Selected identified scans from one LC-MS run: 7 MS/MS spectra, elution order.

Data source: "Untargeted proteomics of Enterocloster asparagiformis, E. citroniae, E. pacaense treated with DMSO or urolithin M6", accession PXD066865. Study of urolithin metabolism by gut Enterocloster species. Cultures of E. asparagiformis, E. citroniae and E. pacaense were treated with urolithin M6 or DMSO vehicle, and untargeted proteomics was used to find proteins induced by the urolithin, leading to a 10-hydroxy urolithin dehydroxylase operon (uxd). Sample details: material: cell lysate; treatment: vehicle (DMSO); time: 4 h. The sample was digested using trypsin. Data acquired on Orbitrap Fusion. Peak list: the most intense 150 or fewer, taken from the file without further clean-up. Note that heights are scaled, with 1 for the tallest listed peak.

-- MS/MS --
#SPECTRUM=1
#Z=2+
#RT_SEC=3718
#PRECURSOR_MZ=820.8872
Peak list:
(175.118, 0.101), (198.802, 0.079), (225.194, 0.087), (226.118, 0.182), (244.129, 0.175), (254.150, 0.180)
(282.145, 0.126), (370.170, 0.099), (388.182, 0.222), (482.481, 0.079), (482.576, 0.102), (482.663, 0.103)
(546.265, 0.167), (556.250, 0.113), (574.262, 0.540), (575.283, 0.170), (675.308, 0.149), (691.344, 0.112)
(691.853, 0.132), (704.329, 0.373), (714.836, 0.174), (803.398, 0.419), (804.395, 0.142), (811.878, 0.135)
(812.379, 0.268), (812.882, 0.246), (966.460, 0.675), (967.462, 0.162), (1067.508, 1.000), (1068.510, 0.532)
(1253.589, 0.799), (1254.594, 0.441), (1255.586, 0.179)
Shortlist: {"SGDKWTYVENNATR": 0.99}
Monoisotopic mass: 1639.7590 Da
Explained intensity: 83%
Peak labels: [(175.118, "y1"), (575.283, "y5"), (704.329, "y6"), (803.398, "y7"), (966.460, "y8"), (1067.508, "y9"), (1253.589, "y10"), (691.344, "y11(2+)"), (388.182, "b4"), (574.262, "b5"), (675.308, "b6"), (370.170, "b4-H2O"), (556.250, "b5-H2O"), (546.265, "a5"), (811.878, "precursor-H2O(2+)"), (812.379, "precursor-NH3(2+)"), (244.129, "internal DK"), (804.395, "y7 M+1"), (812.882, "precursor-NH3(2+) M+1"), (967.462, "y8 M+1"), (1068.510, "y9 M+1"), (1254.594, "y10 M+1")]

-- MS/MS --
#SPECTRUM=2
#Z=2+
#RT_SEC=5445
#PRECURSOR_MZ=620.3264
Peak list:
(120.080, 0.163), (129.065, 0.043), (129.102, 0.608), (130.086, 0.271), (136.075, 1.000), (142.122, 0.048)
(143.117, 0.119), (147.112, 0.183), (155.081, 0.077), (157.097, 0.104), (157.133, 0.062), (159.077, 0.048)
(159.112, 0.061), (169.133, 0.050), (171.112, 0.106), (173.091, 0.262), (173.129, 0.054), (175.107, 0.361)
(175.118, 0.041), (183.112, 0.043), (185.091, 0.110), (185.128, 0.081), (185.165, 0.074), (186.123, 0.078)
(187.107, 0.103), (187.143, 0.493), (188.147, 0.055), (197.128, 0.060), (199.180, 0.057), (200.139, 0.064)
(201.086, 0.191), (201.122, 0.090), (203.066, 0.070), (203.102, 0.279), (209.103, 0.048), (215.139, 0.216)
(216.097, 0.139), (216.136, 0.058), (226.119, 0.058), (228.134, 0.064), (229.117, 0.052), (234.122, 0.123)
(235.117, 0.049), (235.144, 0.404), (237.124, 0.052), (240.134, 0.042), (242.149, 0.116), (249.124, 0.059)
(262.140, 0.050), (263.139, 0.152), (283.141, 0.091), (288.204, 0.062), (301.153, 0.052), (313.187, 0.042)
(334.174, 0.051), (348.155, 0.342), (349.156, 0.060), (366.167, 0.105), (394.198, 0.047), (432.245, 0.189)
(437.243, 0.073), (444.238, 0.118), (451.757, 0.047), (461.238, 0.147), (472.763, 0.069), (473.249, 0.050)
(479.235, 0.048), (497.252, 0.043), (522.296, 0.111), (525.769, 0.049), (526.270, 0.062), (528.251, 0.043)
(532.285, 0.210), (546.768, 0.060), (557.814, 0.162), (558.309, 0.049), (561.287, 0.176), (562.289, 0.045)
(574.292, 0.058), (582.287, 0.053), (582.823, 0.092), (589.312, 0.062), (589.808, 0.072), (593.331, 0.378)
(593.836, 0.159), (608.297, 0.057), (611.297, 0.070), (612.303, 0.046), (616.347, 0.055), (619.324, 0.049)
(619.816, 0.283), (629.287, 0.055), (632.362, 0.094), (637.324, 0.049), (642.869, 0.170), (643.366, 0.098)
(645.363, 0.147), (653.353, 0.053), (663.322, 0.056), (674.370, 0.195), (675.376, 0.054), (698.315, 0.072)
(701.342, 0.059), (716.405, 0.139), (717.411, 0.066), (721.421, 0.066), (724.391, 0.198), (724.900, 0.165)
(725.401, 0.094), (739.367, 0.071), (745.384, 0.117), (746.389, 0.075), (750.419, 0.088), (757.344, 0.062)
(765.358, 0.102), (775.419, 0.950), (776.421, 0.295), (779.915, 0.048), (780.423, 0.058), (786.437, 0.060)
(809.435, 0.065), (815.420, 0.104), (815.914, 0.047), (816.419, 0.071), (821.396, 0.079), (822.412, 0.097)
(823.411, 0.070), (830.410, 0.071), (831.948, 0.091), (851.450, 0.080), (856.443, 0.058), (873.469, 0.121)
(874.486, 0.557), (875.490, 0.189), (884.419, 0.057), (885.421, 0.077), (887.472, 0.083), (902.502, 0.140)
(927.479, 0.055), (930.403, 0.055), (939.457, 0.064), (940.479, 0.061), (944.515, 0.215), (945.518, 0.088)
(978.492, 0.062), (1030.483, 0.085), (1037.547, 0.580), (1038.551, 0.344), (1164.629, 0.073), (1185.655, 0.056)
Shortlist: {"TTYVTLEGLDK": 0.99}
Monoisotopic mass: 1238.6394 Da
Explained intensity: 37%
Peak labels: [(147.112, "y1"), (262.140, "y2"), (432.245, "y4"), (561.287, "y5"), (674.370, "y6"), (775.419, "y7"), (874.486, "y8"), (1037.547, "y9"), (203.102, "b2"), (366.167, "b3"), (129.102, "y1-H2O"), (130.086, "y1-NH3"), (185.091, "b2-H2O"), (348.155, "b3-H2O"), (175.107, "a2"), (136.075, "Y immonium"), (349.156, "b3-H2O M+1"), (562.289, "y5 M+1"), (675.376, "y6 M+1"), (776.421, "y7 M+1"), (875.490, "y8 M+1"), (1038.551, "y9 M+1")]

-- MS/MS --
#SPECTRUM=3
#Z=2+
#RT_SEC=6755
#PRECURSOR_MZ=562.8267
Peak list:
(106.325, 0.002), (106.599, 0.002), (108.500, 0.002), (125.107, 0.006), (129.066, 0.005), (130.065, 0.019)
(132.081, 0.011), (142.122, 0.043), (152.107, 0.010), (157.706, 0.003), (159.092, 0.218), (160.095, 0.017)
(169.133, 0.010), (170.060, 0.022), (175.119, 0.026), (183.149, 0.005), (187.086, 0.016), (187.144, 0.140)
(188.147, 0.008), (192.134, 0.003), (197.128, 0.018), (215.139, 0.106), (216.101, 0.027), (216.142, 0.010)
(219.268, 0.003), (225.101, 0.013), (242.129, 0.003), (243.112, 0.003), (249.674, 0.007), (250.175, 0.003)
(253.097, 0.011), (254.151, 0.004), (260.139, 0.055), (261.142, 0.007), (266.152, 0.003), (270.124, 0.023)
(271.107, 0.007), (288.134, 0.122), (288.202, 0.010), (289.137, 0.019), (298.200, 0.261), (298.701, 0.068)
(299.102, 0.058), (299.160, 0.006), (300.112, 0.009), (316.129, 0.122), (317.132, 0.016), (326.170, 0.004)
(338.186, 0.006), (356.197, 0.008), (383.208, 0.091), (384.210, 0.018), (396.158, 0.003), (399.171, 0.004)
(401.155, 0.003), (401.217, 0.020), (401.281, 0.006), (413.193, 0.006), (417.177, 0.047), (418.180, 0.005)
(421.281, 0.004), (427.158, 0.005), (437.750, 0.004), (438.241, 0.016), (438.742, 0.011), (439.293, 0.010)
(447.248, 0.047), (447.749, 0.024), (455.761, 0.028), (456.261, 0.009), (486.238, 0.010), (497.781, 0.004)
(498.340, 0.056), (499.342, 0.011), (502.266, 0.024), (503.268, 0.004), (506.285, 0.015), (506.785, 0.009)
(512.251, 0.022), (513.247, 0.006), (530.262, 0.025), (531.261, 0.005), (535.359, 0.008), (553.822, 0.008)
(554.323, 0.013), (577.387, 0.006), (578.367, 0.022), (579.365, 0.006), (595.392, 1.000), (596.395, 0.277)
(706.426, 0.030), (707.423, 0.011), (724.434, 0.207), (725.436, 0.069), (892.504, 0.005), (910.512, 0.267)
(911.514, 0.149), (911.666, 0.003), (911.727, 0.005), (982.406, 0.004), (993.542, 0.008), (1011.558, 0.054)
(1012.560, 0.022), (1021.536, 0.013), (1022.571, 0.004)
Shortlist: {"ITWEPPILR": 0.99}
Monoisotopic mass: 1123.6390 Da
Explained intensity: 89%
Peak labels: [(175.119, "y1"), (288.202, "y2"), (498.340, "y4"), (249.674, "y4(2+)"), (595.392, "y5"), (298.200, "y5(2+)"), (724.434, "y6"), (910.512, "y7"), (455.761, "y7(2+)"), (1011.558, "y8"), (506.285, "y8(2+)"), (215.139, "b2"), (401.217, "b3"), (530.262, "b4"), (578.367, "y5-NH3"), (706.426, "y6-H2O"), (892.504, "y7-H2O"), (447.248, "y7-NH3(2+)"), (993.542, "y8-H2O"), (197.128, "b2-H2O"), (383.208, "b3-H2O"), (512.251, "b4-H2O"), (187.144, "a2"), (502.266, "a4"), (553.822, "precursor-H2O(2+)"), (260.139, "internal TW-CO"), (270.124, "internal TW-H2O"), (288.134, "internal TW"), (316.129, "internal WE"), (417.177, "internal TWE"), (421.281, "internal PPIL"), (159.092, "W immonium"), (160.095, "W immonium M+1"), (188.147, "a2 M+1"), (216.142, "b2 M+1"), (250.175, "y4(2+) M+1"), (261.142, "internal TW-CO M+1"), (289.137, "internal TW M+1"), (298.701, "y5(2+) M+1"), (317.132, "internal WE M+1"), (384.210, "b3-H2O M+1"), (418.180, "internal TWE M+1"), (447.749, "y7-NH3(2+) M+1"), (456.261, "y7(2+) M+1"), (499.342, "y4 M+1"), (503.268, "a4 M+1"), (506.785, "y8(2+) M+1"), (531.261, "b4 M+1"), (596.395, "y5 M+1"), (725.436, "y6 M+1"), (911.514, "y7 M+1"), (1012.560, "y8 M+1")]

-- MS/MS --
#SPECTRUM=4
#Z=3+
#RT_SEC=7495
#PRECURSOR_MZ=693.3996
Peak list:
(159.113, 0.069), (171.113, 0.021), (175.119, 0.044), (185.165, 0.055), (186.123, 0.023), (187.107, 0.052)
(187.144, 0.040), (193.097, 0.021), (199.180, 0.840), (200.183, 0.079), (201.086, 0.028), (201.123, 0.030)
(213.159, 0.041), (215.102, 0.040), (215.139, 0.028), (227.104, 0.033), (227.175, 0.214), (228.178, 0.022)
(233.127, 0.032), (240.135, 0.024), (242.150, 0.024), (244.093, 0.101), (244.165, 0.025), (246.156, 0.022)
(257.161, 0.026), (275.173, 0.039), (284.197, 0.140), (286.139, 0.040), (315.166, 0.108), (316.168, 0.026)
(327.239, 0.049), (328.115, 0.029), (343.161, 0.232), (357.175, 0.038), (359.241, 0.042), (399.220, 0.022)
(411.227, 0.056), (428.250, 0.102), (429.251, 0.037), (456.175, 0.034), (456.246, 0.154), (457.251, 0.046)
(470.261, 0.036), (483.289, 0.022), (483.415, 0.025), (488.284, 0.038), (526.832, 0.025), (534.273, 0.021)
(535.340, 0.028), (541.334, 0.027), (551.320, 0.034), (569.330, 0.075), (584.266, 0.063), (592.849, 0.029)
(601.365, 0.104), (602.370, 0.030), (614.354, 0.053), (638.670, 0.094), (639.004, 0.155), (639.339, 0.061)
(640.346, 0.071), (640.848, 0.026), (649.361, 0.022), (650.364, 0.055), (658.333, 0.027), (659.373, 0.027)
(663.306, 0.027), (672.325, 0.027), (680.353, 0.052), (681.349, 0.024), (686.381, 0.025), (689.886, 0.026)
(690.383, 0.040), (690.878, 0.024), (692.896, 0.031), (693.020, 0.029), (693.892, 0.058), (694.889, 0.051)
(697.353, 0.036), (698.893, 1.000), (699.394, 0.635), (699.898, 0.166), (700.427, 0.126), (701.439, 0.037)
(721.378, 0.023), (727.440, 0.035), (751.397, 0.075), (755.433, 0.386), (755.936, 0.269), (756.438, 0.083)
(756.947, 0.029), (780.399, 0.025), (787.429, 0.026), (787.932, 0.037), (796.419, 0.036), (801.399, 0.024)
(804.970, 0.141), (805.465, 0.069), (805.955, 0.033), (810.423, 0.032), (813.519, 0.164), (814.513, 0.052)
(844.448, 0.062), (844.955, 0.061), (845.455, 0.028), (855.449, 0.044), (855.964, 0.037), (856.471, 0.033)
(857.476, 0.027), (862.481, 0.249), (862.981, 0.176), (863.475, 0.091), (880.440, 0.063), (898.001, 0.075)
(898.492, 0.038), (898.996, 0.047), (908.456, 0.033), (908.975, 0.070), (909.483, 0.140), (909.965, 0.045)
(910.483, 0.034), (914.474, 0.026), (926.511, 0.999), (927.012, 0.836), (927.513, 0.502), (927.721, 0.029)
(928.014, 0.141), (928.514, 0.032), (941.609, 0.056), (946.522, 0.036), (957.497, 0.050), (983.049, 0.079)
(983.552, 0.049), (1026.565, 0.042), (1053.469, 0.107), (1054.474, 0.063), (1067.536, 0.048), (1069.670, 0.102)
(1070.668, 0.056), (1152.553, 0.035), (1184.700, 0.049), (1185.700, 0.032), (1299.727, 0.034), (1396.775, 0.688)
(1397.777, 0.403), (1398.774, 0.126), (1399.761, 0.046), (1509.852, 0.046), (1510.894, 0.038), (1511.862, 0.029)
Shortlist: {"LIGADVLPDDQKLVLEIAR": 0.99}
Monoisotopic mass: 2077.1783 Da
Explained intensity: 74%
Peak labels: [(175.119, "y1"), (246.156, "y2"), (359.241, "y3"), (488.284, "y4"), (601.365, "y5"), (700.427, "y6"), (813.519, "y7"), (941.609, "y8"), (1069.670, "y9"), (535.340, "y9(2+)"), (1184.700, "y10"), (592.849, "y10(2+)"), (1299.727, "y11"), (650.364, "y11(2+)"), (1396.775, "y12"), (698.893, "y12(2+)"), (1509.852, "y13"), (755.433, "y13(2+)"), (804.970, "y14(2+)"), (862.481, "y15(2+)"), (898.001, "y16(2+)"), (926.511, "y17(2+)"), (983.049, "y18(2+)"), (227.175, "b2"), (284.197, "b3"), (470.261, "b5"), (569.330, "b6"), (689.886, "b13(2+)"), (526.832, "y9-NH3(2+)"), (690.383, "y12-NH3(2+)"), (551.320, "b6-H2O"), (199.180, "a2"), (541.334, "a6"), (171.113, "internal IG"), (185.165, "internal VL-CO"), (187.107, "internal DV-CO"), (213.159, "internal VL"), (215.102, "internal DV"), (242.150, "internal IGA"), (244.093, "internal DQ"), (257.161, "internal QK"), (286.139, "internal ADV"), (328.115, "internal PDD"), (343.161, "internal GADV"), (357.175, "internal IGAD"), (399.220, "internal ADVL"), (456.175, "internal PDDQ"), (584.266, "internal PDDQK"), (697.353, "internal PDDQKL"), (200.183, "a2 M+1"), (228.178, "b2 M+1"), (602.370, "y5 M+1"), (699.394, "y12(2+) M+1"), (699.898, "y12(2+) M+2"), (755.936, "y13(2+) M+1"), (756.438, "y13(2+) M+2"), (805.465, "y14(2+) M+1"), (862.981, "y15(2+) M+1"), (863.475, "y15(2+) M+2"), (927.012, "y17(2+) M+1"), (927.513, "y17(2+) M+2"), (928.014, "y17(2+) M+3"), (983.552, "y18(2+) M+1"), (1070.668, "y9 M+1"), (1185.700, "y10 M+1"), (1397.777, "y12 M+1"), (1398.774, "y12 M+2")]

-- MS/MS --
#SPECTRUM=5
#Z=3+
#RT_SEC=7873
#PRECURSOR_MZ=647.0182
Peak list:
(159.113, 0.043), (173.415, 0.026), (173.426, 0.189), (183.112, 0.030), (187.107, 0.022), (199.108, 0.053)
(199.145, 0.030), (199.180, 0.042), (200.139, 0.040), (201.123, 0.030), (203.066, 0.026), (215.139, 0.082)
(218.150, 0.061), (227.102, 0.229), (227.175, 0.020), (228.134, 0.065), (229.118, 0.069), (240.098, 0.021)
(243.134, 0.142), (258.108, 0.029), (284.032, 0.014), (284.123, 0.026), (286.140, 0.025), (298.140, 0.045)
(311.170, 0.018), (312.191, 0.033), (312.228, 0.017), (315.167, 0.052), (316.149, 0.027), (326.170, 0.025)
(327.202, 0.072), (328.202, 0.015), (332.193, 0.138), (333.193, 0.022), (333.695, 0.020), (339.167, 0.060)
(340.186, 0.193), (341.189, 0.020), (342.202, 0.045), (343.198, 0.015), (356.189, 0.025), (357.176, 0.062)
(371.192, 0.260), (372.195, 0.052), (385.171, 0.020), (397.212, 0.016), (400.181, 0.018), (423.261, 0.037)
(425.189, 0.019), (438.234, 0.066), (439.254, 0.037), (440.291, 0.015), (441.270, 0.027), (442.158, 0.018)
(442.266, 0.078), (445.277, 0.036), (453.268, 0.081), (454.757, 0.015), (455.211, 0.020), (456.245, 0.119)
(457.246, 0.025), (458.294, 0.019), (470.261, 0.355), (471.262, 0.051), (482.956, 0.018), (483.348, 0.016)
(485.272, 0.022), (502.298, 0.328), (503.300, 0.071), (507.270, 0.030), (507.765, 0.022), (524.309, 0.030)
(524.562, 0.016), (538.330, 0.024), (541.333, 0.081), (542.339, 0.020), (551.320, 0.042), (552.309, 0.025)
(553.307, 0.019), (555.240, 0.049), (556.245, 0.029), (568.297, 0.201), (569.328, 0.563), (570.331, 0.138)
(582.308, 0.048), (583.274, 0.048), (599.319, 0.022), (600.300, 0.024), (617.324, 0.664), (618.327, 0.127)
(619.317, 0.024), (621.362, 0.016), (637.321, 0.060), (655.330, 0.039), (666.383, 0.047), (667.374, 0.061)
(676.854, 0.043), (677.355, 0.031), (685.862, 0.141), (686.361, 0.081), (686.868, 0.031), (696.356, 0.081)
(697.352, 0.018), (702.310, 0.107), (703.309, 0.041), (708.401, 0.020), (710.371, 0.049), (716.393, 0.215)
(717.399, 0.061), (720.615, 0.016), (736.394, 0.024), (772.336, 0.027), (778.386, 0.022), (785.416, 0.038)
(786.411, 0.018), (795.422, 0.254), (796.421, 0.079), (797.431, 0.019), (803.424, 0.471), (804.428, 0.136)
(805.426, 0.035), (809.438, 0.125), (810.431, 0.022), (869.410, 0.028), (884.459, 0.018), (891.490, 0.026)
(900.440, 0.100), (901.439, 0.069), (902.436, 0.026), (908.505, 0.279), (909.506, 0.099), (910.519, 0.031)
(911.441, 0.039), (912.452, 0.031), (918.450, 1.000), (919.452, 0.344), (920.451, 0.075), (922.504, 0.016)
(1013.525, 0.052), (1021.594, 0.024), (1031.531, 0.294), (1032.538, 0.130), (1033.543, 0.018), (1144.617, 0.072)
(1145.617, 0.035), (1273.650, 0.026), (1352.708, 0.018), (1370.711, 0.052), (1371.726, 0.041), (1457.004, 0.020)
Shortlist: {"IEQVVPEIIDSVDGLNAK": 0.99}
Monoisotopic mass: 1938.0310 Da
Explained intensity: 84%
Peak labels: [(218.150, "y2"), (332.193, "y3"), (445.277, "y4"), (502.298, "y5"), (617.324, "y6"), (716.393, "y7"), (803.424, "y8"), (918.450, "y9"), (1031.531, "y10"), (1144.617, "y11"), (1273.650, "y12"), (1370.711, "y13"), (685.862, "y13(2+)"), (243.134, "b2"), (371.192, "b3"), (470.261, "b4"), (569.328, "b5"), (666.383, "b6"), (795.422, "b7"), (908.505, "b8"), (1021.594, "b9"), (200.139, "y2-H2O"), (201.123, "y2-NH3"), (315.167, "y3-NH3"), (485.272, "y5-NH3"), (599.319, "y6-H2O"), (600.300, "y6-NH3"), (785.416, "y8-H2O"), (900.440, "y9-H2O"), (1013.525, "y10-H2O"), (507.270, "y10-H2O(2+)"), (1352.708, "y13-H2O"), (676.854, "y13-H2O(2+)"), (551.320, "b5-H2O"), (891.490, "b8-NH3"), (215.139, "a2"), (343.198, "a3"), (442.266, "a4"), (541.333, "a5"), (159.113, "internal SV-CO"), (187.107, "internal SV"), (199.108, "internal PE-CO"), (199.145, "internal VV"), (199.180, "internal II-CO"), (203.066, "internal DS"), (227.102, "internal PE"), (227.175, "internal II"), (228.134, "internal QV"), (229.118, "internal ID"), (240.098, "internal EQ-H2O"), (258.108, "internal EQ"), (286.140, "internal DGL"), (298.140, "internal IDS-H2O"), (316.149, "internal IDS"), (326.170, "internal VPE"), (327.202, "internal QVV"), (339.167, "internal EQV-H2O"), (340.186, "internal PEI"), (342.202, "internal IID"), (356.189, "internal GLNA"), (357.176, "internal EQV"), (400.181, "internal DGLN"), (439.254, "internal VPEI"), (453.268, "internal PEII"), (456.245, "internal EQVV"), (568.297, "internal PEIID"), (655.330, "internal PEIIDS"), (328.202, "internal QVV M+1"), (341.189, "internal PEI M+1"), (372.195, "b3 M+1"), (457.246, "internal EQVV M+1"), (471.262, "b4 M+1"), (503.300, "y5 M+1"), (542.339, "a5 M+1"), (570.331, "b5 M+1"), (618.327, "y6 M+1"), (677.355, "y13-H2O(2+) M+1"), (686.361, "y13(2+) M+1"), (686.868, "y13(2+) M+2"), (717.399, "y7 M+1"), (796.421, "b7 M+1"), (797.431, "b7 M+2"), (804.428, "y8 M+1"), (805.426, "y8 M+2"), (901.439, "y9-H2O M+1"), (902.436, "y9-H2O M+2"), (909.506, "b8 M+1"), (919.452, "y9 M+1"), (920.451, "y9 M+2"), (1032.538, "y10 M+1"), (1033.543, "y10 M+2"), (1145.617, "y11 M+1"), (1371.726, "y13 M+1")]

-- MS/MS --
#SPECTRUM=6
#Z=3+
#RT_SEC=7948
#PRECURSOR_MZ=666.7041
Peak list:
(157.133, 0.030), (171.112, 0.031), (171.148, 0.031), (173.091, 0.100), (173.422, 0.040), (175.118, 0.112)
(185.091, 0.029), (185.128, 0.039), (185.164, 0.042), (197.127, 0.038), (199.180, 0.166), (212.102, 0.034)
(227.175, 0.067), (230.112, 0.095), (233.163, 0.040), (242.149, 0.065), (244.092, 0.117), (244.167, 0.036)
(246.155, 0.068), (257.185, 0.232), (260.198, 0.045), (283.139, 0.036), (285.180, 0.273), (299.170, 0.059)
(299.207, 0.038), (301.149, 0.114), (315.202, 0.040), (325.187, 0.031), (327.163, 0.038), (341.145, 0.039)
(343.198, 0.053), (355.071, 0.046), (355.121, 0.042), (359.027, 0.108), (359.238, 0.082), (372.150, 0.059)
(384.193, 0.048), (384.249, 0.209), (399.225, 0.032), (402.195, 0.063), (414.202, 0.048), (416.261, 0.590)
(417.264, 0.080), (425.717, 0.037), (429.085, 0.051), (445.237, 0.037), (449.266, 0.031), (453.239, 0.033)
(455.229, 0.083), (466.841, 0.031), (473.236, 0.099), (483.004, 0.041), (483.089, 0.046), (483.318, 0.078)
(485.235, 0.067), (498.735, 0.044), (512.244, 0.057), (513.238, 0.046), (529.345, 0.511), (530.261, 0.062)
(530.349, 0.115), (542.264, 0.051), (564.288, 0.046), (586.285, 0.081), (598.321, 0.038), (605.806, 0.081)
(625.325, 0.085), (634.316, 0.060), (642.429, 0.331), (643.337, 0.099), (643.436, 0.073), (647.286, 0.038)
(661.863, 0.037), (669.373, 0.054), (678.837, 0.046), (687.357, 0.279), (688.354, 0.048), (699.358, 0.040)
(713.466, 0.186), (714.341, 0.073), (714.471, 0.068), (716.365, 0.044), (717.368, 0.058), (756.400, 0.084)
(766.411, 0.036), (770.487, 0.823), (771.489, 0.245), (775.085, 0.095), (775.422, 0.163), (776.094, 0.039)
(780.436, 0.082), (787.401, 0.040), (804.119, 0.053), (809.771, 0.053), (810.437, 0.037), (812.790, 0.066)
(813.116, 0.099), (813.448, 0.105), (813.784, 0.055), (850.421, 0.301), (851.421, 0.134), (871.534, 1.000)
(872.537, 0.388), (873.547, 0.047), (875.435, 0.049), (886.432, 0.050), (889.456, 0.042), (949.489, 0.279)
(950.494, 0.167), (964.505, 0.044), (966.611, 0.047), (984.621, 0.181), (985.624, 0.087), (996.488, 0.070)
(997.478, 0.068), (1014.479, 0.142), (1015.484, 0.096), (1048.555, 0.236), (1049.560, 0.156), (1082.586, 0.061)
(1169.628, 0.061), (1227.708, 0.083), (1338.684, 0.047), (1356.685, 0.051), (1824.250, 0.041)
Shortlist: {"TAQTAGLQDQLTGALIGLAR": 0.99}
Monoisotopic mass: 1997.0906 Da
Explained intensity: 58%
Peak labels: [(175.118, "y1"), (246.155, "y2"), (359.238, "y3"), (416.261, "y4"), (529.345, "y5"), (642.429, "y6"), (713.466, "y7"), (770.487, "y8"), (871.534, "y9"), (984.621, "y10"), (1227.708, "y12"), (173.091, "b2"), (301.149, "b3"), (402.195, "b4"), (473.236, "b5"), (530.261, "b6"), (643.337, "b7"), (886.432, "b9"), (1014.479, "b10"), (1356.685, "b14"), (966.611, "y10-H2O"), (669.373, "y13-H2O(2+)"), (283.139, "b3-H2O"), (384.193, "b4-H2O"), (455.229, "b5-H2O"), (512.244, "b6-H2O"), (513.238, "b6-NH3"), (625.325, "b7-H2O"), (996.488, "b10-H2O"), (1338.684, "b14-H2O"), (445.237, "a5"), (157.133, "internal AL-CO"), (171.112, "internal GL"), (185.128, "internal AL"), (199.180, "internal LI-CO"), (212.102, "internal QT-H2O"), (227.175, "internal LI"), (230.112, "internal QT"), (242.149, "internal LQ"), (244.092, "internal QD"), (299.170, "internal GLQ"), (325.187, "internal QLT-H2O"), (343.198, "internal QLT"), (372.150, "internal QDQ"), (485.235, "internal LQDQ"), (417.264, "y4 M+1"), (530.349, "y5 M+1"), (643.436, "y6 M+1"), (714.471, "y7 M+1"), (771.489, "y8 M+1"), (872.537, "y9 M+1"), (873.547, "y9 M+2"), (985.624, "y10 M+1"), (1015.484, "b10 M+1")]

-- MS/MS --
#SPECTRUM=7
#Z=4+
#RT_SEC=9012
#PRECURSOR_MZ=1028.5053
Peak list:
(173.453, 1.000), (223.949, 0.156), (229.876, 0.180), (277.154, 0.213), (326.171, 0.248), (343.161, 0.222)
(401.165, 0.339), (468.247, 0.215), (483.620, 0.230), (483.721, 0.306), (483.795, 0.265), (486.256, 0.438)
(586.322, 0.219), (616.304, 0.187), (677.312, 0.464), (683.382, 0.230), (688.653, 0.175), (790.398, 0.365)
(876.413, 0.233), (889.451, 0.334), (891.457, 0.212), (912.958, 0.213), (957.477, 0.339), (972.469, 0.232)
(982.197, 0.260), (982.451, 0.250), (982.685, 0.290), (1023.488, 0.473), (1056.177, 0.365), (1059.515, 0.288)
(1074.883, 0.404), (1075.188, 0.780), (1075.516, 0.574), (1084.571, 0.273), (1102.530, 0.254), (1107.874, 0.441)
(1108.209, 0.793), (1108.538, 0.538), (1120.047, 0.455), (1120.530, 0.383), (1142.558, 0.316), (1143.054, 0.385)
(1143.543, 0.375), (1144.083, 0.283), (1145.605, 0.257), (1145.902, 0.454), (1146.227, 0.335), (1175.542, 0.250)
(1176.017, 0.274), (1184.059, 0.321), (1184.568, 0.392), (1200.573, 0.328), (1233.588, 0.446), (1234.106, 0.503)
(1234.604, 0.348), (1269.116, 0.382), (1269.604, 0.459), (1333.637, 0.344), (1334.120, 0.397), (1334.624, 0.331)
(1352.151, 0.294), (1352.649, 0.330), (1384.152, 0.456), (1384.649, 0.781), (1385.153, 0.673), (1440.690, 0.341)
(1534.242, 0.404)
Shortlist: {"VGEDIYIVGVDALTEAVQNVM(ox)EGKM(ox)TGTVFNDHISQAK": 0.90}
Monoisotopic mass: 4109.9926 Da
Explained intensity: 38%
Peak labels: [(683.382, "y6"), (1059.515, "y9"), (1184.059, "y21(2+)"), (1233.588, "y22(2+)"), (1269.116, "y23(2+)"), (1333.637, "y24(2+)"), (1384.152, "y25(2+)"), (1440.690, "y26(2+)"), (1107.874, "y31(3+)"), (401.165, "b4"), (677.312, "b6"), (790.398, "b7"), (889.451, "b8"), (1175.542, "y21-NH3(2+)"), (1352.151, "y25-CH4SO(2+)"), (1142.558, "b11-H2O"), (343.161, "internal GVDA"), (1108.209, "y31(3+) M+1"), (1108.538, "y31(3+) M+2"), (1184.568, "y21(2+) M+1"), (1352.649, "y25-CH4SO(2+) M+1"), (1384.649, "y25(2+) M+1"), (1385.153, "y25(2+) M+2")]